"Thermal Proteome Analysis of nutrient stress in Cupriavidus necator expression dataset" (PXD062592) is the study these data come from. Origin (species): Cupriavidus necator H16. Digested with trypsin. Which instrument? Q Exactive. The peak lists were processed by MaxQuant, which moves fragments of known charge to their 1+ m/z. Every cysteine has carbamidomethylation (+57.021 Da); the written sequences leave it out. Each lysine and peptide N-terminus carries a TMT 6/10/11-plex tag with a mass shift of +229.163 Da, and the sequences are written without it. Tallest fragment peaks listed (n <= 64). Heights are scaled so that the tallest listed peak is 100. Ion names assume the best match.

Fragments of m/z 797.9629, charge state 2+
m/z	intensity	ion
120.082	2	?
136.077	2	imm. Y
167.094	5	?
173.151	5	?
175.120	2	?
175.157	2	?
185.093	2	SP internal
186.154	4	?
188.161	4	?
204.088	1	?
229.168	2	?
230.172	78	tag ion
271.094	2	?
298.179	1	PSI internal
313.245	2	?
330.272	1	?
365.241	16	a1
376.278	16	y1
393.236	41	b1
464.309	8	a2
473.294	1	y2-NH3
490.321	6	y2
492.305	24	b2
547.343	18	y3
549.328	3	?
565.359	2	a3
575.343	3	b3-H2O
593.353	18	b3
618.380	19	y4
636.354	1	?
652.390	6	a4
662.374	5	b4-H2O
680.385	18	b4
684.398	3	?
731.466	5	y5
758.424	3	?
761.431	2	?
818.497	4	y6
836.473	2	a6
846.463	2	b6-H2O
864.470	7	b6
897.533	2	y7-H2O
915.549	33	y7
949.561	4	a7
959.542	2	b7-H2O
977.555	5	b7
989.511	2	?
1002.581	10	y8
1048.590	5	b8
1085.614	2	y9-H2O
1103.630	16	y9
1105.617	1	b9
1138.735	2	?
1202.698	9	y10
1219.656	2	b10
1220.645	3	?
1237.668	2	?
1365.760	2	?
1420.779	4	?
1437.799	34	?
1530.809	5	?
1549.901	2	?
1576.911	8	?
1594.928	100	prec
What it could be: {"YVTSPSIAGNK": 0.99}
PTMs: only the fixed ones
Molecular formula: C66[13C]8H121N15[15N]2O21
Monoisotopic mass: 1593.9132 Da
Bond coverage: 10 of 10
Species: Cupriavidus necator
Stretches of unproven order: none